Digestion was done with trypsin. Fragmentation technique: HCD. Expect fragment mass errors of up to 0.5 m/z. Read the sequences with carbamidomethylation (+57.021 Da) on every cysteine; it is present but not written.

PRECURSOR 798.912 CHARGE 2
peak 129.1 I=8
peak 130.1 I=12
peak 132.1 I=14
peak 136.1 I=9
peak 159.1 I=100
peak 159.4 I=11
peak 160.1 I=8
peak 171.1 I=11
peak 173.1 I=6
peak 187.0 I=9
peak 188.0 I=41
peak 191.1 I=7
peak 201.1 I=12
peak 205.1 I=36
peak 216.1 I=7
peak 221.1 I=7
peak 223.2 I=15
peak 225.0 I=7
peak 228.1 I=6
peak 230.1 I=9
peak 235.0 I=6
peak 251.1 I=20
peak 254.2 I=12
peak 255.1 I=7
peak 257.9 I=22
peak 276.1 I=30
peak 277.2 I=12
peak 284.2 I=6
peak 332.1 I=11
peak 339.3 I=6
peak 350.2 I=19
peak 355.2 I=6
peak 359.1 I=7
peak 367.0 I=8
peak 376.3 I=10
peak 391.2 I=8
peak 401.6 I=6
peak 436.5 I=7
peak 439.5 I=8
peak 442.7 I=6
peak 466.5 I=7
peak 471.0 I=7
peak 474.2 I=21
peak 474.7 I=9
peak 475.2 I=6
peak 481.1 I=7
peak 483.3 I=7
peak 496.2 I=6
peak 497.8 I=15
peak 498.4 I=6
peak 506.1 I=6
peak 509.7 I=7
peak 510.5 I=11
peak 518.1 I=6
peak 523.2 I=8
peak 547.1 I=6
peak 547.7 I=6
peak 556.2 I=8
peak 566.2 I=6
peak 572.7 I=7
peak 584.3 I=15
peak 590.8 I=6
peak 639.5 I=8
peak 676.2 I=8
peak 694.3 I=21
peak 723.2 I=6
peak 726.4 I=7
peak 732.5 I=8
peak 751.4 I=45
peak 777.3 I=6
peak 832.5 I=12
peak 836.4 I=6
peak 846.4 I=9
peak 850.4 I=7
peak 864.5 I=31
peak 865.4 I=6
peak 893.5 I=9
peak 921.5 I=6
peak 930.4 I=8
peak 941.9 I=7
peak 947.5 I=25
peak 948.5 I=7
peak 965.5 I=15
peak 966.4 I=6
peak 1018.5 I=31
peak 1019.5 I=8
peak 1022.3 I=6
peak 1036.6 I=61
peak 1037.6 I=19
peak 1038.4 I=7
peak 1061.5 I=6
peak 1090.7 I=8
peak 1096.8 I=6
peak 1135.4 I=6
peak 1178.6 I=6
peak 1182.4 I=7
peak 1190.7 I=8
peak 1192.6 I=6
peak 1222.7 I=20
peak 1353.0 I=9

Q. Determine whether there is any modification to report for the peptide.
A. No, there is none to report.

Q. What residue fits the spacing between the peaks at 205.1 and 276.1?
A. The residue mass of alanine (A) is 71.0, which matches the gap of 71.0.

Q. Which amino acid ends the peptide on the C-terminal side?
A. W (tryptophan).

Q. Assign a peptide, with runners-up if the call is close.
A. HIVSEQGITAWVAW
How sure: very high

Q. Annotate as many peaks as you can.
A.
| m/z | ion |
|---|---|
| 159.1 | immonium W |
| 1036.6 | b10 |
| 751.4 | b7 |
| 188.0 | y1-NH3 |
| 205.1 | y1 |
| 1018.5 | b10-H2O |
| 864.5 | b8 |
| 276.1 | y2 |
| 947.5 | b9-H2O |
| 694.3 | b6 |
| 251.1 | b2 |
| 1222.7 | b11 |
| 1037.6 | b10 iso1 |
| 350.2 | b3 |
| 223.2 | a2 |
| 965.5 | b9 |
| 332.1 | b3-H2O |
| 376.3 | b7^2+ |
| 846.4 | y7 |
| 187.0 | y1-H2O |
| 676.2 | b6-H2O |
| 865.4 | b8 iso1 |
| 566.2 | b5 |
| 966.4 | b9 iso1 |

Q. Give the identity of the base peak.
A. m/z 159.1 is labelled immonium W, which refers to the immonium ion of tryptophan.

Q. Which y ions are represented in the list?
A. y1, y2 and y7.

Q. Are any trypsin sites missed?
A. None present.